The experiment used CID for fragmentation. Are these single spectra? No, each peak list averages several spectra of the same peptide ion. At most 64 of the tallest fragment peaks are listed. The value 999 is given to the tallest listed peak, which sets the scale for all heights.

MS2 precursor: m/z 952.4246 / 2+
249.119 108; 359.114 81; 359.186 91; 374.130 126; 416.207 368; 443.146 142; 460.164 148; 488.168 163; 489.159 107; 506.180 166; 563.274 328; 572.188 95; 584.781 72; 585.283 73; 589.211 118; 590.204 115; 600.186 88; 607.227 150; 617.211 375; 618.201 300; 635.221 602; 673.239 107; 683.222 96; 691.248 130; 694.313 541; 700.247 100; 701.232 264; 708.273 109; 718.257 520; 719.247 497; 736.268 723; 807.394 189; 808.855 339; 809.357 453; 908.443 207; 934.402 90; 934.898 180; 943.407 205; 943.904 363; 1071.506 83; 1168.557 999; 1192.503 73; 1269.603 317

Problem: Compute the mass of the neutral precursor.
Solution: Evaluating 2 × (m/z − 1.00728) gives 1902.835 Da.

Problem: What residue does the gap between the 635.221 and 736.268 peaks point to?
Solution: The spacing of 101.047 matches threonine (T), whose residue mass is 101.048.

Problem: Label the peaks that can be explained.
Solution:
359.186 → y3 +PDK
416.207 → y4 +G
563.274 → y5 +F
694.313 → y6 +M
807.394 → y7 +I
908.443 → y8 +T
1071.506 → y9 +Y
1168.557 → y10 +P
584.781 → y10++
1269.603 → y11 +T
506.180 → b4
635.221 → b5 +E
736.268 → b6 +T
374.130 → b3-H2O
488.168 → b4-H2O
489.159 → b4-NH3
617.211 → b5-H2O
618.201 → b5-NH3
718.257 → b6-H2O
719.247 → b6-NH3
1192.503 → b10-H2O
249.119 → a2
607.227 → a5
708.273 → a6
943.407 → precursor-H2O++
943.904 → precursor-NH3++
359.114 → int(DNE)
460.164 → int(DNET)
585.283 → y10++ M+1

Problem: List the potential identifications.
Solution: EFDNETPYTIMFGPDK
Confidence: 99%

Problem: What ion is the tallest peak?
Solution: mz=1168.557; ion=y10; description=the last 10 residues (PYTIMFGPDK), charge 1+

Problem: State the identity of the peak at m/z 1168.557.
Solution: The identity of the m/z 1168.557 peak is y10: the last 10 residues (PYTIMFGPDK), charge 1+.

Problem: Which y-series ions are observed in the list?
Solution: y3, y4, y5, y6, y7, y8, y9, y10 and y11.